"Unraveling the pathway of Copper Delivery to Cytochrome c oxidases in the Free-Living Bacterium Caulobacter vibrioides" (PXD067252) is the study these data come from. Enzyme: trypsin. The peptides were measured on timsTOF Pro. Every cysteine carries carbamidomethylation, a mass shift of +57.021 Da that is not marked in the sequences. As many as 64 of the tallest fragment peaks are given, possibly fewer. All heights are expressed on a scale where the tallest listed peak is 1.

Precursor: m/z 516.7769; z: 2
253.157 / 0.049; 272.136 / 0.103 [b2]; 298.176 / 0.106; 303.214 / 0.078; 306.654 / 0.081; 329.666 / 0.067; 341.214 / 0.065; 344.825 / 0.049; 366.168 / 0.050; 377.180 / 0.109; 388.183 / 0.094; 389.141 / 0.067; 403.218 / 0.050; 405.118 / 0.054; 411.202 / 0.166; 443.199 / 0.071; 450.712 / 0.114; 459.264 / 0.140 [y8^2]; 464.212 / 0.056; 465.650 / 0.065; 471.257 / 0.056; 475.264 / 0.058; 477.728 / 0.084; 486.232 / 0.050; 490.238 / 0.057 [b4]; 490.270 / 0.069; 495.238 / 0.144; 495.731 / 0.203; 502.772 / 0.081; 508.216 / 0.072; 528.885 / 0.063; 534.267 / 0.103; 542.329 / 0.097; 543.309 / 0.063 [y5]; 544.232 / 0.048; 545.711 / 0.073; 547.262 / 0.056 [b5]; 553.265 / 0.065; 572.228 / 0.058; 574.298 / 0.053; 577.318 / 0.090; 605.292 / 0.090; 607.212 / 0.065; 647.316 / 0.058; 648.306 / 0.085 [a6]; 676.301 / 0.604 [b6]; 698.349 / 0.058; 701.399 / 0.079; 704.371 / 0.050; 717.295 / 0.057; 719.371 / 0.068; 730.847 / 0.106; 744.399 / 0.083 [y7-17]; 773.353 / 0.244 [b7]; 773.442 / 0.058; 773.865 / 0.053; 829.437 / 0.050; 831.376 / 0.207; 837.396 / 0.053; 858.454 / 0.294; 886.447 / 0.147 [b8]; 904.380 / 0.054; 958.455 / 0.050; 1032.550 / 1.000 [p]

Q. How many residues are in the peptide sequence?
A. A total of 9 residues.

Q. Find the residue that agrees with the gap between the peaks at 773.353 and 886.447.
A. gap=113.094; residue=leucine or isoleucine (L/I); residue mass=113.084

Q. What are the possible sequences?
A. DRFAGEPLK
Match confidence: very high, 99%

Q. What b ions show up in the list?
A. b2, b4, b5, b6, b7 and b8.

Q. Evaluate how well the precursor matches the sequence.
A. The computed m/z is 516.7773; the error is therefore -0.7 ppm.

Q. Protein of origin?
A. NAD(FAD)-utilizing dehydrogenase (CCNA_00674, A0A0H3C4C5), residues 223 to 231.